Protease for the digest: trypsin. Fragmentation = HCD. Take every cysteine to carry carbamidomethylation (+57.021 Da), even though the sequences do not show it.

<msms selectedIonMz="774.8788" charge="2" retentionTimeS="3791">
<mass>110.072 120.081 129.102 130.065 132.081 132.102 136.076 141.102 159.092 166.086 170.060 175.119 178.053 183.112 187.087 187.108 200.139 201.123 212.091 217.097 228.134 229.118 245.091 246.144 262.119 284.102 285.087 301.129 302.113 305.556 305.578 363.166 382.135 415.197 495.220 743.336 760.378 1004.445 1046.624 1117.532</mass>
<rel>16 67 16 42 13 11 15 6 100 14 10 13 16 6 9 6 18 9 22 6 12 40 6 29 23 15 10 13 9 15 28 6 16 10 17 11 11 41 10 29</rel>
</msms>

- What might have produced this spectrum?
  {"FNTFIHEDIWNI": "99%"}

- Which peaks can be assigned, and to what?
  imm(H) 110.072, imm(F) 120.081, y1 132.102, imm(W) 159.092, y2-H2O 228.134, y2-NH3 229.118, b2-NH3 245.091, y2 246.144, b2 262.119, int(WN) 301.129, b3 363.166, int(HED) 382.135, y3-NH3 415.197, int(IHED) 495.220, b6 760.378, b8 1004.445, b9 1117.532

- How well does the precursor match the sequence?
  Theoretical m/z = 774.8777, thus error = +1.4 ppm.

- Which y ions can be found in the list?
  y1 and y2.

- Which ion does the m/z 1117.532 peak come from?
  Identity of m/z 1117.532: b9 - the first 9 residues (FNTFIHEDI), charge 1+.

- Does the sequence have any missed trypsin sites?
  Count: 0.